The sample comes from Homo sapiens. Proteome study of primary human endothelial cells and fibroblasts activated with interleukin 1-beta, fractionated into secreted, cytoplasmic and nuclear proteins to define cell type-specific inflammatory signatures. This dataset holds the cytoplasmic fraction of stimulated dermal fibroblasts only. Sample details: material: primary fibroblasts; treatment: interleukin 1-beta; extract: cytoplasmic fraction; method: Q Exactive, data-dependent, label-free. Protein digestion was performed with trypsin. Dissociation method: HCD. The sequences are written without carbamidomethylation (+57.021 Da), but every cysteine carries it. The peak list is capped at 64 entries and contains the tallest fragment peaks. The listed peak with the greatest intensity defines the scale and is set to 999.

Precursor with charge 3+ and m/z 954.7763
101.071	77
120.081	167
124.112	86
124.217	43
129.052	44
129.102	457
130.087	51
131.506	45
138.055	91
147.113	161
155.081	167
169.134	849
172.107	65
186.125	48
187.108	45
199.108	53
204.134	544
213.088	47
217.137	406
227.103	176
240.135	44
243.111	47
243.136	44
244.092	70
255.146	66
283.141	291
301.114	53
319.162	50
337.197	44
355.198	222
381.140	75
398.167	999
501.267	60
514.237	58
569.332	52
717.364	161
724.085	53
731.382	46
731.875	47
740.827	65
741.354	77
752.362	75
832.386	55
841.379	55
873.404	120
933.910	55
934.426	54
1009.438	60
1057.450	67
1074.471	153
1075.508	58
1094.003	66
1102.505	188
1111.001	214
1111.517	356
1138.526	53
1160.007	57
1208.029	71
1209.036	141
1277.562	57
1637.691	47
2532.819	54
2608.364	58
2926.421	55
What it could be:
* LMPGQDPEKTIGDMFQNQDRNQDGK - 90%
Elemental formula: C118H188N36O43S2
From protein: Peptidyl-prolyl cis-trans isomerase FKBP10 (FKBP10, Q96AY3)
Protein positions: 537-561
Taxon: Homo sapiens
Explained peaks: y1 (147.11); y2 (204.13); y3 (319.16); y6 (717.36); y7 (832.39); y9 (1074.47); y12++ (740.83); y16++ (933.91); y19++ (1111.00); y1-H2O (129.10); y1-NH3 (130.09); y2-NH3 (187.11); y9-NH3 (1057.45); y19-NH3++ (1102.51); y20-NH3++ (1160.01); a2 (217.14); int(PGQ) (283.14); int(GQD) (301.11); int(PEK) (355.20); int(PGQD) (398.17); int(NQDR) (514.24); imm(Q) (101.07); imm(F) (120.08)